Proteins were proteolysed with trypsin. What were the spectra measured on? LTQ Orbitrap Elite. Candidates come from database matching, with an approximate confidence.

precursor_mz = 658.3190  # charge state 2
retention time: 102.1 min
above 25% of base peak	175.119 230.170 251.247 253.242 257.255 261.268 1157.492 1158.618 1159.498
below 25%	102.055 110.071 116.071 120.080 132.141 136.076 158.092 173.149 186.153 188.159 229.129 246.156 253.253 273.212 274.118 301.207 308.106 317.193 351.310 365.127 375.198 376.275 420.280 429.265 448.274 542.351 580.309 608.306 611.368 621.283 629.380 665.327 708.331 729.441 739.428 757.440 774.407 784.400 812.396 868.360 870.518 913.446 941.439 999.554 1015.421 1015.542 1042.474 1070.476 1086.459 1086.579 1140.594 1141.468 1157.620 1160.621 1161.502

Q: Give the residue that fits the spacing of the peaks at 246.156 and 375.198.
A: They sit 129.042 apart, and that matches glutamate (E) (residue mass 129.043).

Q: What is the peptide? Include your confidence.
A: (tmt)-AFC(cam)GFEEAR
Certainty: confident

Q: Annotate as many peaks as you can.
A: intact tag (230.170); y1 (175.119); b4 (665.327); y2 (246.156); b1 (301.207); b6 (941.439); b5 (812.396); immonium F (120.080); y8 (1015.421); a5 (784.400); a1 (273.212); y1-NH3 (158.092); b7 (1070.476); b3 (608.306); a6 (913.446); y2-NH3 (229.129); FC(cam)G internal (365.127); immonium E (102.055); y3 (375.198); b2 (448.274); y7 (868.360); y6 (708.331); a3 (580.309); a2 (420.280)

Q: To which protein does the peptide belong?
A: phosphatidylinositol-3,4,5-trisphosphate 5-phosphatase (MGAL_10B061752, A0A8B6HDW2), residues 689 to 697.

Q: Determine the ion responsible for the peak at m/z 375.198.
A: The ion at m/z 375.198 is y3, corresponding to the last 3 residues (EAR), charge 1+.

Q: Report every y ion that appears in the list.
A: y1, y2, y3, y6, y7 and y8.